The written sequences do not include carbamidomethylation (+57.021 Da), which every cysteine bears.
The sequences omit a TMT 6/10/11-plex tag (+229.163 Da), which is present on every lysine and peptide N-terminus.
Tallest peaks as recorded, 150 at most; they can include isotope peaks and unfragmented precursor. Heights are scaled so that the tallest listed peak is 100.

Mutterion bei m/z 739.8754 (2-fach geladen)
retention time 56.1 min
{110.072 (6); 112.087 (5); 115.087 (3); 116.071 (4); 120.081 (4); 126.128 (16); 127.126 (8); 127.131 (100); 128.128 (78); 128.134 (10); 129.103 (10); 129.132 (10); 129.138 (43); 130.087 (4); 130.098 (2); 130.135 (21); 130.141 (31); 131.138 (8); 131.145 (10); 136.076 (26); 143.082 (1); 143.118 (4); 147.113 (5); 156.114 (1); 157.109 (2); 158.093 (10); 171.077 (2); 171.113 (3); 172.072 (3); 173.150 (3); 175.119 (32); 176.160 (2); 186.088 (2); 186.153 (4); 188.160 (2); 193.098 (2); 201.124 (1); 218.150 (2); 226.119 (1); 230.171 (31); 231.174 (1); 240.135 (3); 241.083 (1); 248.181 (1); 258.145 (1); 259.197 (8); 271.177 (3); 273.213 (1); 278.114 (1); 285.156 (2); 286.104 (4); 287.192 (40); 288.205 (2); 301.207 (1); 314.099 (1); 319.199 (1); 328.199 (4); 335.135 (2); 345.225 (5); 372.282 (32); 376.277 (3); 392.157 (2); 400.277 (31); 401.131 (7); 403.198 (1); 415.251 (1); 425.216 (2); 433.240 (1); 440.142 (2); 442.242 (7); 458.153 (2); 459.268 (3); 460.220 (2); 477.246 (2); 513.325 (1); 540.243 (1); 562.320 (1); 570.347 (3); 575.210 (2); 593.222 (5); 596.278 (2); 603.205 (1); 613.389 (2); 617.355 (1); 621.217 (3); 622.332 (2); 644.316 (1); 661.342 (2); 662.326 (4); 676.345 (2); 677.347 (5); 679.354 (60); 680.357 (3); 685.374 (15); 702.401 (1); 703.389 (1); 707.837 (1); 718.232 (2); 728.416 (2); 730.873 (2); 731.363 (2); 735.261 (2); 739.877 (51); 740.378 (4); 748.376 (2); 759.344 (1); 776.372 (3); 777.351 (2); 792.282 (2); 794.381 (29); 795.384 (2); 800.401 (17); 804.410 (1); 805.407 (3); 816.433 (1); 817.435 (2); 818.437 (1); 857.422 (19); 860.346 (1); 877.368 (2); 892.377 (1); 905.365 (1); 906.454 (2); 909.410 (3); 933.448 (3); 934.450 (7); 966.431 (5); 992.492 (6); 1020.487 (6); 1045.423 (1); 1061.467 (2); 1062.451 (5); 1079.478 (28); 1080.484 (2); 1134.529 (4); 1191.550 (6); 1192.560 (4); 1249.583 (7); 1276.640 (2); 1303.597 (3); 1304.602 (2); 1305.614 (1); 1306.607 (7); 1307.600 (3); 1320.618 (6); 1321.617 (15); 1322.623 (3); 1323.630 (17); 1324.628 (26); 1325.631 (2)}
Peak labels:
| m/z | ion |
|---|---|
| 175.12 | y1 |
| 288.21 | y2 |
| 345.23 | y3 |
| 459.27 | y4 |
| 622.33 | y5 |
| 679.35 | y6 |
| 794.38 | y7 |
| 909.41 | y8 |
| 966.43 | y9 |
| 1079.48 | y10 |
| 540.24 | y10^2 |
| 287.19 | b1 |
| 400.28 | b2 |
| 513.33 | b3 |
| 570.35 | b4 |
| 685.37 | b5 |
| 800.40 | b6 |
| 857.42 | b7 |
| 1020.49 | b8 |
| 1134.53 | b9 |
| 1191.55 | b10 |
| 157.11 | y1-H2O |
| 158.09 | y1-NH3 |
| 271.18 | y2-NH3 |
| 328.20 | y3-NH3 |
| 442.24 | y4-NH3 |
| 662.33 | y6-NH3 |
| 776.37 | y7-H2O |
| 777.35 | y7-NH3 |
| 892.38 | y8-NH3 |
| 1061.47 | y10-H2O |
| 1062.45 | y10-NH3 |
| 259.20 | a1 |
| 372.28 | a2 |
| 992.49 | a8 |
| 730.87 | precursor-H2O^2 |
| 731.36 | precursor-NH3^2 |
| 739.88 | precursor^2 |
| 143.08 | int(P[Oxidation]G-CO) |
| 143.12 | int(GL-CO) |
| 171.08 | int(P[Oxidation]G) |
| 171.11 | int(GL) |
| 172.07 | int(NG) |
| 278.11 | int(YN) |
| 285.16 | int(NGL) |
| 286.10 | int(P[Oxidation]GD) |
| 335.14 | int(GYN) |
| 392.16 | int(GYNG) |
| 401.13 | int(P[Oxidation]GDD) |
| 458.15 | int(P[Oxidation]GDDG) |
| 621.22 | int(P[Oxidation]GDDGY) |
| 112.09 | immonium R-NH3 |
| 136.08 | immonium Y |
| 230.17 | cleaved tag |
| 126.13 | tag reporter |
| 127.13 | tag reporter |
| 127.13 | tag reporter |
| 128.13 | tag reporter |
| 128.13 | tag reporter |
| 129.13 | tag reporter |
| 129.14 | tag reporter |
| 130.14 | tag reporter |
| 130.14 | tag reporter |
| 131.14 | tag reporter |
| 131.15 | tag reporter |
| 231.17 | cleaved tag M+1 |
| 680.36 | y6 M+1 |
| 740.38 | precursor^2 M+1 |
| 795.38 | y7 M+1 |
| 1080.48 | y10 M+1 |
| 1192.56 | b10 M+1 |
Candidate: GLP[Oxidation]GDDGYNGLR
Reliability: good, 90%
PTMs: oxidation on P3 | Formula: C60[13C]4H100N17[15N]O22 | Precursor error: -0.1 ppm | Matched intensity: 79% | Cleavages seen: 11 of 11 | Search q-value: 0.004 | Precursor neutral mass: 1477.736 Da | Residues the ladder does not order: none

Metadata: The sample was obtained from Drosophila melanogaster. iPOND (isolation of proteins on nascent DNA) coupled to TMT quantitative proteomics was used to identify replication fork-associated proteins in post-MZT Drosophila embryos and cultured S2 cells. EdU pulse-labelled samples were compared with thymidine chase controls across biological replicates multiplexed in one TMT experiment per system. The protease here was trypsin. Which fragmentation method? HCD.